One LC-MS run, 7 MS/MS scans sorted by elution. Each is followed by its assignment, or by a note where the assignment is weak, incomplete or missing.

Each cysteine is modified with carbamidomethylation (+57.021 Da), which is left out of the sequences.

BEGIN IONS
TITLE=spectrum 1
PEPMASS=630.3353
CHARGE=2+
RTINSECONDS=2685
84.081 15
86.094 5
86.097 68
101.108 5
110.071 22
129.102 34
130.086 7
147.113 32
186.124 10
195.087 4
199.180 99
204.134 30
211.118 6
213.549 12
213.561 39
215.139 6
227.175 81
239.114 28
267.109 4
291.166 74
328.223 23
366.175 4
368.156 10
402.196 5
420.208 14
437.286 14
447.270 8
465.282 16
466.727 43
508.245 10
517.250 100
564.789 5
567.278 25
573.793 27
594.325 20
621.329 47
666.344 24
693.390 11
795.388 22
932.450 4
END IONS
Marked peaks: y1 (147.113), y2 (204.134), y3 (291.166), y4 (420.208), y5 (567.278), y6 (666.344), y7 (795.388), y8 (932.450), y8^2+ (466.727), y9^2+ (517.250), y10^2+ (573.793), b2 (227.175), b3 (328.223), b4 (465.282), b5 (594.325), b6 (693.390), y1-H2O (129.102), y1-NH3 (130.086), y2-H2O (186.124), y4-H2O (402.196), y9-H2O^2+ (508.245), y10-H2O^2+ (564.789), b4-H2O (447.270), a2 (199.180), a4 (437.286), parent-H2O^2+ (621.329), int. TH-CO (211.118), int. LT (215.139), int. TH (239.114), int. HE (267.109), int. HEV (366.175), int. THE (368.156), Imm-K-NH3 (84.081), Imm-L/I (86.097), Imm-K (101.108), Imm-H (110.071)
Rank 1: LLTHEVFESGK
Conf.: confident
Modifications: none; Elemental formula: C57H90N14O18; Theoretical neutral mass: 1258.6558 Da; Intensity explained: 94%; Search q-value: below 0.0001; Protein: Pyruvate carboxylase (CNAG_05907, J9VP17)

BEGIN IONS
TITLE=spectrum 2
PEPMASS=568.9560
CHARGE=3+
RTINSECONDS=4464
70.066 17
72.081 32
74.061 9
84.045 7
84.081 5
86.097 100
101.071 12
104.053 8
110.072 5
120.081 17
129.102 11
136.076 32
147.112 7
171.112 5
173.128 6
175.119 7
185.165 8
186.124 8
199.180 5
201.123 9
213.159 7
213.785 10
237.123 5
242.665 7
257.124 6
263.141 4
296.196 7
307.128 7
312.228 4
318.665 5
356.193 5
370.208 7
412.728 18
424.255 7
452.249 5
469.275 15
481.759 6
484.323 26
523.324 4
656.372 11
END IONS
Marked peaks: y1 (175.119), y4 (484.323), y4^2+ (242.665), y6 (656.372), b5-H2O^2+ (318.665), a1 (101.071), int. VI-CO (185.165), int. VI (213.159), Imm-P (70.066), Imm-V (72.081), Imm-T (74.061), Imm-Q-NH3 (84.045), Imm-L/I (86.097), Imm-M (104.053), Imm-H (110.072), Imm-F (120.081), Imm-Y (136.076)
Rank 1: QFQHLMTYGDPVIR
Conf.: possible

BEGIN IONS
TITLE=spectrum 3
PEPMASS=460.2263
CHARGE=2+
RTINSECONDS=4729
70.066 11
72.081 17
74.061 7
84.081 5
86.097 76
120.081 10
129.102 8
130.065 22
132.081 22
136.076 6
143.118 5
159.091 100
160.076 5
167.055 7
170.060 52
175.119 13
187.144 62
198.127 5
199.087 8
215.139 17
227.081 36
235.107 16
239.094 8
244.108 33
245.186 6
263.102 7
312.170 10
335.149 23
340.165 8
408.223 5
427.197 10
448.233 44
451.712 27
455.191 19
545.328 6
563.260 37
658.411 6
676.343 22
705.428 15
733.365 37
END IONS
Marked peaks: y1 (175.119), y2 (335.149), y3 (448.233), y4 (563.260), y5 (676.343), y6 (733.365), b2 (244.108), parent-NH3^2+ (451.712), Imm-L/I (86.097), Imm-W (159.091)
Rank 1: WGLDLCR
Conf.: confident
Modifications: only the fixed ones; Elemental formula: C40H62N12O11S; Theoretical neutral mass: 918.4382 Da; Intensity explained: 49%; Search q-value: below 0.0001; Protein: Small subunit ribosomal protein S29 (CNAG_02811, J9VHL5)

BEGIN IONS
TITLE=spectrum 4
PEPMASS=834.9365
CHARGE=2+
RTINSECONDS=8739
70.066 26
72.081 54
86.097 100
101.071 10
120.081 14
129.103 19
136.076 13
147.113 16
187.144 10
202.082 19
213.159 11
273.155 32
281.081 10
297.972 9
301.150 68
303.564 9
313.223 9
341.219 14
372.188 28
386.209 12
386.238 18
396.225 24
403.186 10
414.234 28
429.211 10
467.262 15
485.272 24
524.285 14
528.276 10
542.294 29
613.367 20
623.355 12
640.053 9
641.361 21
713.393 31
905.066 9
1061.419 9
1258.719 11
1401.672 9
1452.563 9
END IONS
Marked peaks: y1 (147.113), b3 (202.082), b4 (301.150), b5 (414.234), b6 (485.272), b7 (542.294), b8 (641.361), y1-H2O (129.103), b5-H2O (396.225), b6-H2O (467.262), b7-H2O (524.285), b8-H2O (623.355), a4 (273.155), a5 (386.238), a8 (613.367), int. VL (213.159), int. GVLA (341.219), Imm-P (70.066), Imm-V (72.081), Imm-L/I (86.097), Imm-F (120.081)
Rank 1: SGGVLAGVPFFDEVFK
Conf.: probable
Modifications: none; Elemental formula: C80H117N17O22; Theoretical neutral mass: 1667.8559 Da; Intensity explained: 72%; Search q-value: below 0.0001; Protein: Nicotinate-nucleotide pyrophosphorylase [carboxylating] (CNAG_02779, J9VIB9)

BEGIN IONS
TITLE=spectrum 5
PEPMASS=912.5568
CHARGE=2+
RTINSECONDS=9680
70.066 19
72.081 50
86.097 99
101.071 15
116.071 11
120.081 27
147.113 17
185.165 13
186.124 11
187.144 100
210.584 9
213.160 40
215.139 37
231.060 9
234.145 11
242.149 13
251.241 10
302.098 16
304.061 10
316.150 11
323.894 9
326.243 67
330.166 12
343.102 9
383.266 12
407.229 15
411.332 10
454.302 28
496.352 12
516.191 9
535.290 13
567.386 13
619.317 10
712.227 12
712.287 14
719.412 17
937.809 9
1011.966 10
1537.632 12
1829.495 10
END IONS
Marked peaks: y1 (147.113), y3 (407.229), y4 (535.290), y6 (719.412), b2 (213.160), b3 (326.243), b5 (496.352), b6 (567.386), a2 (185.165), int. QL (242.149), Imm-P (70.066), Imm-V (72.081), Imm-L/I (86.097), Imm-Q (101.071)
Rank 1: VLLIGAGPTGLILAQLM(+15.99)K
Conf.: probable
Modifications: oxidation on M17; Elemental formula: C84H150N20O22S; Theoretical neutral mass: 1823.0954 Da; Intensity explained: 49%; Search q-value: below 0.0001; Protein: Chlorophyll synthesis pathway protein BchC (CNAG_01558, J9VU15)

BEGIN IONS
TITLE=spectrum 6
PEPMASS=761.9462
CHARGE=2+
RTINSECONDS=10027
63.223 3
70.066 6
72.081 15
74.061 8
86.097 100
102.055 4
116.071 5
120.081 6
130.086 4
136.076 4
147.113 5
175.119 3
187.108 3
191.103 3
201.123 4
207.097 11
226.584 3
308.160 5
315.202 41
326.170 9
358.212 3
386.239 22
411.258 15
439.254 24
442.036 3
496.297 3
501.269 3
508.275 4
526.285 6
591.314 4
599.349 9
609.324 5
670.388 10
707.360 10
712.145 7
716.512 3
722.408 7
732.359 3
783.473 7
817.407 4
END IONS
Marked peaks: y1 (175.119), b4 (358.212), b6 (599.349), b7 (670.388), a1 (74.061), Imm-L/I (86.097)
Rank 1: TKGALQAHITQAKR
Conf.: probable
Modifications: none; Elemental formula: C65H115N23O19; Theoretical neutral mass: 1521.8740 Da; Intensity explained: 34%; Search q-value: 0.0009; Protein: DRaptor (CNAG_00321, J9VGK1)

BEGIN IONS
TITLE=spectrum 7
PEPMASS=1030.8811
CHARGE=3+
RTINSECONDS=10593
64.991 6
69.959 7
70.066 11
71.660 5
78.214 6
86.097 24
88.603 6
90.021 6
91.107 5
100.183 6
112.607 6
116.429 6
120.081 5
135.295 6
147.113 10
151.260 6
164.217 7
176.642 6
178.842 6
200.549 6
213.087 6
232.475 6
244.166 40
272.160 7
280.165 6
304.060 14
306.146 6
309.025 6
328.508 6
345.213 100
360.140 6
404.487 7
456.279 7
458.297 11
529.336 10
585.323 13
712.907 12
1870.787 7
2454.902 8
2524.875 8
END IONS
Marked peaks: y1 (147.113), y2 (244.166), y3 (345.213), y4 (458.297), y5 (529.336), b3 (272.160), b5 (456.279), b6 (585.323), int. SFA (306.146), Imm-P (70.066), Imm-L/I (86.097), Imm-F (120.081)
Rank 1: LSALAELSFALPVTETANFEDQTLALTPK
Conf.: probable
Modifications: none; Elemental formula: C140H224N32O46; Theoretical neutral mass: 3089.6172 Da; Intensity explained: 57%; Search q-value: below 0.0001; Protein: Nuclease I (CNAG_00264, J9VDQ8)

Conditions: Sample origin: Cryptococcus neoformans VNI. The study asks how combined iron and copper exposure changes the cytoplasmic proteome of two clinical isolates of Cryptococcus neoformans var. grubii VNI with high and low pathogenicity. Each isolate was grown in minimal medium with or without 50 µM iron plus 500 µM copper, in four biological replicates, and the conditions were compared by label-free quantitative proteomics. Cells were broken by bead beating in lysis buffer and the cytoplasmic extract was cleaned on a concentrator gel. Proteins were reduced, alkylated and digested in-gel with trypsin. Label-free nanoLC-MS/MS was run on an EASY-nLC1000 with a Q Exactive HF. Recorded for this sample: strain: clinical isolate 2807 (VNI); material: cytoplasmic protein extract of yeast cells; medium: minimal medium. The protease here was trypsin. Spectra from Q Exactive HF.